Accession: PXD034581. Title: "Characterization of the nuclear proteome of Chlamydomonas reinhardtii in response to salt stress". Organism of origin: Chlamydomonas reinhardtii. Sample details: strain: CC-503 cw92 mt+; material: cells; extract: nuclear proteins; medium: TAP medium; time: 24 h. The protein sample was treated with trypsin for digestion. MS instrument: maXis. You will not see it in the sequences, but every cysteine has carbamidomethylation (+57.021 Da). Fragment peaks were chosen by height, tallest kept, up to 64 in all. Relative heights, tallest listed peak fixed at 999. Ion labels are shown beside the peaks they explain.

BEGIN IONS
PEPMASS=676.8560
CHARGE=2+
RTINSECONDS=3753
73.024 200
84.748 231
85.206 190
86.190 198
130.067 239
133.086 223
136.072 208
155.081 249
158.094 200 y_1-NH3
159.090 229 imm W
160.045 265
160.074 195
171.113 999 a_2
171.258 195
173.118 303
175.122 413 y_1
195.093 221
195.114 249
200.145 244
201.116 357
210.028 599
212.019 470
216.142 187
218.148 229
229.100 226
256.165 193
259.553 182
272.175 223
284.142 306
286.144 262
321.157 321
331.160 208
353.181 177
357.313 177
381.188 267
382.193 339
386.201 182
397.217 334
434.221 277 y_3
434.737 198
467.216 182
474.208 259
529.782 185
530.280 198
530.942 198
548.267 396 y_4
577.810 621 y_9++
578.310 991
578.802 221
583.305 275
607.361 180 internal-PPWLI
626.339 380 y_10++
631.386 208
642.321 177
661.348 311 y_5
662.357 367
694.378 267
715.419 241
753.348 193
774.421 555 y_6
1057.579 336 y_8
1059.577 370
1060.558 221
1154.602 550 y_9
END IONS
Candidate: TPPPWLINMQR, 99%
Mods: none; Calculated monoisotopic mass: 1351.7071 Da; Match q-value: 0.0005; Taxon: Chlamydomonas reinhardtii; Measured neutral mass: 1351.697 Da; Order not fixed by the main ion series: P4-W5, M9-Q10